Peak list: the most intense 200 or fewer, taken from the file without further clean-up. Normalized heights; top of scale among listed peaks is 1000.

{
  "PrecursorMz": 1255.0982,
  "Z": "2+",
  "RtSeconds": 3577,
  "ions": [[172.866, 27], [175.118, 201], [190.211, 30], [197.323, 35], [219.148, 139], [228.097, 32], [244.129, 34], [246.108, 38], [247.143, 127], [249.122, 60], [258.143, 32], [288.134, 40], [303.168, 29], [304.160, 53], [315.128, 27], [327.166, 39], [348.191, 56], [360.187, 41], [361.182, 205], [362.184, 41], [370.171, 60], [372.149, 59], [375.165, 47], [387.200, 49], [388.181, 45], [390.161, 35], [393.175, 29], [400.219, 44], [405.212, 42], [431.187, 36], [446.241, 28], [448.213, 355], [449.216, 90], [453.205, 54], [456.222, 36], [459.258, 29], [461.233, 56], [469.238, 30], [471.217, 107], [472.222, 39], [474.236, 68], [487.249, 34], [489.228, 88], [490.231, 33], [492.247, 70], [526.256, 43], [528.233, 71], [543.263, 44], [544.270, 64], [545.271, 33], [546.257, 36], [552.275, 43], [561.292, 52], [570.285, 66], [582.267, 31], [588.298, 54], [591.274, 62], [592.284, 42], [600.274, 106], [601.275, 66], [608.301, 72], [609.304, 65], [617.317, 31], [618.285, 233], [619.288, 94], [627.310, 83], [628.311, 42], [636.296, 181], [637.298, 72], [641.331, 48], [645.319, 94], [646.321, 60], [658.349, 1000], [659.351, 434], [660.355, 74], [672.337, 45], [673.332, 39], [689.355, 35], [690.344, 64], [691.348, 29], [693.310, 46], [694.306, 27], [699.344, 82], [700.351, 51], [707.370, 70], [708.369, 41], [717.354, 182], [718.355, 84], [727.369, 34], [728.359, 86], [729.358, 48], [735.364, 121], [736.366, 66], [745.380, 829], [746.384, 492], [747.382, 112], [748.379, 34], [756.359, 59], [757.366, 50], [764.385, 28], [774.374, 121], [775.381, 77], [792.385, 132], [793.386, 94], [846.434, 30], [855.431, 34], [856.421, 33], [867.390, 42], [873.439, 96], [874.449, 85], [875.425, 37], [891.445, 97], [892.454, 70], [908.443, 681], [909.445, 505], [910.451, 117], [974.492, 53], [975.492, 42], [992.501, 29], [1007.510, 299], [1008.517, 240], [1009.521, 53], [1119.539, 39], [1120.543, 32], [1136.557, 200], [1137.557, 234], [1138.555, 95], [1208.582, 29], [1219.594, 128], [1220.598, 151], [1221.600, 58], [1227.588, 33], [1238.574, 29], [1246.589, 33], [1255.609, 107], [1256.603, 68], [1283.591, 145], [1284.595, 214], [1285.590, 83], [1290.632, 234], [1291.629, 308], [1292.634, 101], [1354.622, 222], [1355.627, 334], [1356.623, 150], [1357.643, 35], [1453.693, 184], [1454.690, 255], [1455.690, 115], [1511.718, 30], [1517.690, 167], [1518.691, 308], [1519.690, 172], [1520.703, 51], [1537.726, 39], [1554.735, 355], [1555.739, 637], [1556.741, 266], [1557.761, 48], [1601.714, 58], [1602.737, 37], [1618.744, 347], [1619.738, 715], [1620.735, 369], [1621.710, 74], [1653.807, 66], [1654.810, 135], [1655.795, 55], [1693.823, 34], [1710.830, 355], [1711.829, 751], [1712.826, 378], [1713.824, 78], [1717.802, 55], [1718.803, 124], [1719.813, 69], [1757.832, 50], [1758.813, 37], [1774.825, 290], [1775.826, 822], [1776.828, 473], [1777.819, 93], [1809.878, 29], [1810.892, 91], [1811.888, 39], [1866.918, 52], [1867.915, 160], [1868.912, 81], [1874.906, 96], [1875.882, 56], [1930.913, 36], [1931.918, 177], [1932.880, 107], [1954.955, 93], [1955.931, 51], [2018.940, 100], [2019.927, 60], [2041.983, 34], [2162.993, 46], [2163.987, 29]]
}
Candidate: VFTGSSGVGVTYAM(+15.99)EVYSPISGER
Estimated confidence: high, 99%
PTMs: oxidation on M14 | Matched intensity: 64% | Bonds covered: 22 of 23 | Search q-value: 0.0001 | Neutral mass: 2508.182 Da
Assigned peaks:
y1 175.118
a2 219.148
int. TGS-H2O 228.097
int. SGV 244.129
int. TGS 246.108
b2 247.143
int. FT 249.122
int. GVT 258.143
y2 304.160
b3 348.191
y3 361.182
y3 isotope 362.184
b4-H2O 387.200
int. FTGS 393.175
b4 405.212
y4-NH3 431.187
y4 448.213
y4 isotope 449.216
b5-H2O 474.236
b5 492.247
y5-NH3 544.270
y5-NH3 isotope 545.271
y5 561.292
a7 608.301
b7-H2O 618.285
b7-H2O isotope 619.288
b7 636.296
b7 isotope 637.298
y6 658.349
y6 isotope 659.351
y6 2nd isotope 660.355
a8 707.370
a8 isotope 708.369
b8-H2O 717.354
b8-H2O isotope 718.355
y7-H2O 727.369
y7-NH3 728.359
y7-NH3 isotope 729.358
b8 735.364
b8 isotope 736.366
y7 745.380
y7 isotope 746.384
y7 2nd isotope 747.382
y7 3rd isotope 748.379
a9 764.385
b9-H2O 774.374
b9-H2O isotope 775.381
b9 792.385
b9 isotope 793.386
b10-H2O 873.439
b10-H2O isotope 874.449
b10 891.445
b10 isotope 892.454
y8 908.443
y8 isotope 909.445
y8 2nd isotope 910.451
b11-H2O 974.492
b11-H2O isotope 975.492
b11 992.501
y9 1007.510
y9 isotope 1008.517
y9 2nd isotope 1009.521
y10 1136.557
b12-H2O 1137.557
b12-H2O isotope 1138.555
b13-H2O 1208.582
y11-CH4SO 1219.594
y11-CH4SO isotope 1220.598
y11-CH4SO 2nd isotope 1221.600
prec-NH3 2+ 1246.589
y11 1283.591
y11 isotope 1284.595
y11 2nd isotope 1285.590
y12-CH4SO 1290.632
y12-CH4SO isotope 1291.629
y12-CH4SO 2nd isotope 1292.634
y12 1354.622
b14-H2O 1355.627
b14-H2O isotope 1356.623
y13-CH4SO 1453.693
y13-CH4SO isotope 1454.690
y13-CH4SO 2nd isotope 1455.690
y13 1517.690
y13 isotope 1518.691
y13 2nd isotope 1519.690
y13 3rd isotope 1520.703
y14-CH4SO 1554.735
y14-CH4SO isotope 1555.739
y14-CH4SO 2nd isotope 1556.741
y14-NH3 1601.714
y14 1618.744
y15-CH4SO 1653.807
y16-CH4SO 1710.830
y15 1717.802
y16 1774.825
y18-CH4SO 1866.918
y18 1930.913

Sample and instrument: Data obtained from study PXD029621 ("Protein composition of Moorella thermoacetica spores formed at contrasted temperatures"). The sample analysed here came from Moorella thermoacetica ATCC 39073. The sample: strain: ATCC 39073; material: spores; treatment: sporulation at 55 °C; medium: meat liver agar; extract: total spore protein extract. The digest was prepared with trypsin. Fragmentation: HCD; instrument: Exactive Plus.